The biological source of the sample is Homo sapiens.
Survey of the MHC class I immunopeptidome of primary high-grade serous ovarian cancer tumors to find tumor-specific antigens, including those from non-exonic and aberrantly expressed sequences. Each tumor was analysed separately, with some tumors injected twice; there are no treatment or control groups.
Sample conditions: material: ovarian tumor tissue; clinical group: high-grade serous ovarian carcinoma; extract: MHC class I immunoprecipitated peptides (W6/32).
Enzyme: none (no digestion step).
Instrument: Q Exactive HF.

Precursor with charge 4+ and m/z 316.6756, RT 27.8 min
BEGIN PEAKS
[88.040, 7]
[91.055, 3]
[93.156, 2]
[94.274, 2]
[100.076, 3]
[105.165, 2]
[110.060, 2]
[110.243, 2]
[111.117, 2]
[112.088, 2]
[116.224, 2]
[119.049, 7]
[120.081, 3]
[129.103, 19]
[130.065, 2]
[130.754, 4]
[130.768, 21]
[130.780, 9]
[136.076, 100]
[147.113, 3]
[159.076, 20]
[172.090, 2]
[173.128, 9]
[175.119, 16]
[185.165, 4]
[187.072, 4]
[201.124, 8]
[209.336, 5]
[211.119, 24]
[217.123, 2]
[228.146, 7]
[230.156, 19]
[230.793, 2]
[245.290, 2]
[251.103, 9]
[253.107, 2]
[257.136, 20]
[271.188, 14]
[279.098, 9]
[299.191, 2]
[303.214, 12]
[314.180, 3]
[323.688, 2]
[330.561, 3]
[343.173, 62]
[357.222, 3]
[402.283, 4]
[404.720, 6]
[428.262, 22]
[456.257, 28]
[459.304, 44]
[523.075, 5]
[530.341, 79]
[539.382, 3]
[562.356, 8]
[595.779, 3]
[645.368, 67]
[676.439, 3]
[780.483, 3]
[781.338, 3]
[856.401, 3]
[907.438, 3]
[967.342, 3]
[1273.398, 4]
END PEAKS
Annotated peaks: 175.119: y(1), 303.214: y(2), 402.283: y(3), 459.304: y(4), 230.156: y(4)++, 530.341: y(5), 645.368: y(6), 404.720: y(7)++, 228.146: b(2), 343.173: b(3), 172.090: b(3)++, 456.257: b(4), 314.180: y(6)-H2O++, 211.119: b(2)-NH3, 428.262: a(4), 159.076: internal DA-CO, 187.072: internal DA, 251.103: internal YD-CO, 279.098: internal YD, 88.040: immonium D, 112.088: immonium R-NH3, 136.076: immonium Y
Call: ARDLYDAGVKR, probability 99%
Mods: none
Monoisotopic mass: 1262.6731 Da
Intensity explained: 72%
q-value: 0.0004
Source protein: Annexin A2 (ANXA2, P07355)
Protein positions: 195-205
Organism: Homo sapiens
Observed mass: 1262.673 Da
Order not shown by the fragments: A1-R2